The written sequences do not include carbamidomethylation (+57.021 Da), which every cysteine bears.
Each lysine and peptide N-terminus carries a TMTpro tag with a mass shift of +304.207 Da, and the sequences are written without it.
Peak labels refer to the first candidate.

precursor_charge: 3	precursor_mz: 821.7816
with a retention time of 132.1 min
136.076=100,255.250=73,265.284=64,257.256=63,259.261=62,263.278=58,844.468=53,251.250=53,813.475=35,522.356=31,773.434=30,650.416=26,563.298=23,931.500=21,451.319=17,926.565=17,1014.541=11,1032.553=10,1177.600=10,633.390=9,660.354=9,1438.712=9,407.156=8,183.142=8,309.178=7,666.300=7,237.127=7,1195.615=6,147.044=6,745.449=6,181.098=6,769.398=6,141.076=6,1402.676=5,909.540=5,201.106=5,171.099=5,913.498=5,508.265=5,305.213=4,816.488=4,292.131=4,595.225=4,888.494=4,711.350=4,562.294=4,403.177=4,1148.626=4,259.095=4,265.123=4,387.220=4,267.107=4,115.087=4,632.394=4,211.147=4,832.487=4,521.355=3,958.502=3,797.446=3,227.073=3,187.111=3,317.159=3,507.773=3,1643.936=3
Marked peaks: {"y1": 451.32, "y2": 522.36, "y3": 650.42, "y4": 813.48, "y5": 926.57, "b2": 563.30, "b3": 660.35, "b4": 773.43, "b5": 844.47, "b6": 931.50, "b7": 1032.55, "b8": 1195.62, "b10": 1438.71, "y3-NH3": 633.39, "y5-NH3": 909.54, "b6-H2O": 913.50, "b7-H2O": 1014.54, "b8-H2O": 1177.60, "YQ internal": 292.13, "YQD internal": 407.16, "immonium Y": 136.08, "intact tag": 305.21}
Candidate peptides:
#1 EEPLASTYQDVLYQAK: 99%
PTMs: only the fixed ones; Monoisotopic mass: 2462.3190 Da; Matched intensity: 45%; Cleavage: one end was not made by the enzyme; Order not shown by the fragments: E1-E2, Q9-D10

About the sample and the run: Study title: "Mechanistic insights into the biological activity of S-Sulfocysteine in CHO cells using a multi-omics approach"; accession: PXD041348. The sample material stems from Cricetulus griseus. Sample conditions: run type: fraction series; strain: CHO-K1 GS; material: cells; extract: tryptic peptides, high pH reversed-phase fraction; fraction: fraction 2. Digestion protease: trypsin. Instrument: timsTOF Pro.